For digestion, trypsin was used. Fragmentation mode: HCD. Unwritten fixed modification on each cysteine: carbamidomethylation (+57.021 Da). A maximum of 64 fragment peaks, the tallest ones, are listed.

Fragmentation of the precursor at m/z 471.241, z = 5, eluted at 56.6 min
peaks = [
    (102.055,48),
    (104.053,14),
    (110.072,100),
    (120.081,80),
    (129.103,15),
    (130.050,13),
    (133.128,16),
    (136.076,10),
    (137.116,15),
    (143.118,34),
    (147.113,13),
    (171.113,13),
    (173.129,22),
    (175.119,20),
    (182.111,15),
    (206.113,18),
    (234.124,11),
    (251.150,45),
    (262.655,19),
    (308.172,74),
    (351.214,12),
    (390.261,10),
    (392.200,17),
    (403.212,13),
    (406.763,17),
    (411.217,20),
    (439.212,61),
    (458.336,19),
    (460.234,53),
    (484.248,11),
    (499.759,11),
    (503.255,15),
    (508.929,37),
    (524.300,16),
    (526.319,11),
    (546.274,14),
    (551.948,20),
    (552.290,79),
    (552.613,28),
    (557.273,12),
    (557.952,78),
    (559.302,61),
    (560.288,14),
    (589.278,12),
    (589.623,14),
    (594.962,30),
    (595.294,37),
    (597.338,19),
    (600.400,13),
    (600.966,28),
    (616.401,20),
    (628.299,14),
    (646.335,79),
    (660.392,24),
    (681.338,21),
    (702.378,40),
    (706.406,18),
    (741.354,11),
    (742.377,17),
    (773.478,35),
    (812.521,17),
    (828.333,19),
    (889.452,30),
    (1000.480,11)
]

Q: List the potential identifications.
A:
1. LHGMLEFLRPSSSNHSVGPMR 99%

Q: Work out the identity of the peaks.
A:
imm(E): 102.055
imm(M): 104.053
imm(H): 110.072
imm(F): 120.081
y1: 175.119
b2: 251.150
b3: 308.172
y7++: 392.200
y3: 403.212
a4: 411.217
b4: 439.212
y4: 460.234
y14+++: 508.929
y15+++: 557.952
y5: 559.302
y16+++: 600.966
y12++: 628.299
y6: 646.335
b6: 681.338

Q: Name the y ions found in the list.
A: y1, y3, y4, y5, y6, y7, y12, y14, y15 and y16.

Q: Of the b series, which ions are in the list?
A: b2, b3, b4 and b6.

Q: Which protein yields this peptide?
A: E3 ubiquitin-protein ligase RFWD3 (RFWD3, Q6PCD5), residues 130 to 150.